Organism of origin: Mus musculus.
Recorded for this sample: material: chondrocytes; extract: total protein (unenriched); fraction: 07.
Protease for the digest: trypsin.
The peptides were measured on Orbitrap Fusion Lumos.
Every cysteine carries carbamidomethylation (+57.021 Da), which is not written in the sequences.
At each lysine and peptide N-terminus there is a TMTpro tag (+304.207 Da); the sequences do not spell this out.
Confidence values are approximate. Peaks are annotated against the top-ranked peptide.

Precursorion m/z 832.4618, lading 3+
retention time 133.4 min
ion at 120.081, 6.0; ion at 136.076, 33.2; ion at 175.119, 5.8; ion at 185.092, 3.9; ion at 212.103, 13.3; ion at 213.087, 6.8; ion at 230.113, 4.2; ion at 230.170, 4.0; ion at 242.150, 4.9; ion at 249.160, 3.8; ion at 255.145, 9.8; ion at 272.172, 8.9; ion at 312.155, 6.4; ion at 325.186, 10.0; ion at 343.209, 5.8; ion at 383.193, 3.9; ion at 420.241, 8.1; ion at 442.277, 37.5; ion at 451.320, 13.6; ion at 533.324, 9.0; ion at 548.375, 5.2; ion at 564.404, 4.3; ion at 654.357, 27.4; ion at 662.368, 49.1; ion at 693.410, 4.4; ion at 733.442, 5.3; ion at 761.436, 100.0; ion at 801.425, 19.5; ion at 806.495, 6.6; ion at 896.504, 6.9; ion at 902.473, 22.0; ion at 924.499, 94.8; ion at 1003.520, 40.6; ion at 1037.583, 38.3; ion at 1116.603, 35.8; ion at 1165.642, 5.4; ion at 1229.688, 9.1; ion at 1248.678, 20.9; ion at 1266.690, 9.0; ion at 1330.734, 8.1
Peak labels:
761.436 b4
924.499 b5
662.368 b3
1003.520 y9
1037.583 b6
442.277 y4
1116.603 y10
136.076 Y immonium
654.357 y6
902.473 y8
1248.678 b8-H2O
801.425 y7
212.103 internal QT-H2O
255.145 y2-NH3
1229.688 y11
1266.690 b8
533.324 b2
272.172 y2
420.241 b1
1330.734 y12
896.504 a5
213.087 internal PD
312.155 internal PDV
120.081 F immonium
343.209 y3
175.119 y1
1165.642 b7
733.442 a4
242.150 internal LQ
230.113 internal QT
185.092 internal PD-CO
383.193 internal PDVA
Suggested sequence: DLEVYLQTLLTTFPDVAPR - confident
Modified residues: only the fixed ones
Calculated mass: 2494.3644 Da
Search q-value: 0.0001
Source protein: Nischarin (Nisch, Q80TM9)
Location: 92-110
Species: Mus musculus
Order not shown by the fragments: P14-D15